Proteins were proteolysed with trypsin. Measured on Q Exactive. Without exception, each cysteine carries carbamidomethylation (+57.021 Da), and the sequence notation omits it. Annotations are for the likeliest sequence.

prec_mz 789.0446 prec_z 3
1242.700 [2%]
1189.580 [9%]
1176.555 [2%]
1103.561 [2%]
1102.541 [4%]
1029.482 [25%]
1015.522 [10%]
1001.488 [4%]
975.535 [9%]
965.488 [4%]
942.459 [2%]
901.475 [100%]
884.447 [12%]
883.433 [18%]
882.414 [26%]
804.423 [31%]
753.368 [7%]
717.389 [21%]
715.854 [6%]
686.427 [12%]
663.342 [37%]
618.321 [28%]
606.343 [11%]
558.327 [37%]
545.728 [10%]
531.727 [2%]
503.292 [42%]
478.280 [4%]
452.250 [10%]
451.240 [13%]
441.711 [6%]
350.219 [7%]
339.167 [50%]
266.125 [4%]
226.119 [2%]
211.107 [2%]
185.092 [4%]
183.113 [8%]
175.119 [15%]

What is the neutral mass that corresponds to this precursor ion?
2364.112 Da, i.e. (m/z − 1.00728) × 3.

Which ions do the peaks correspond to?
y1+ = 175.119, internal PS = 185.092, internal HQ = 266.125, b3+ = 350.219, b7++ = 441.711, y8++ = 451.240, b4+ = 478.280, y4+ = 503.292, b5+ = 606.343, y5+ = 618.321, y6+ = 717.389, b6+ = 753.368, y7+ = 804.423, b7+ = 882.414, y8-NH3+ = 884.447, y8+ = 901.475, b8-CH4SO+ = 965.488, a8+ = 1001.488, y9+ = 1015.522, b8+ = 1029.482, y10+ = 1102.541, b9+ = 1176.555, y11+ = 1189.580

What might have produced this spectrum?
VLHQQM[+15.9949]EFFSSNPSVDTLNR [99%]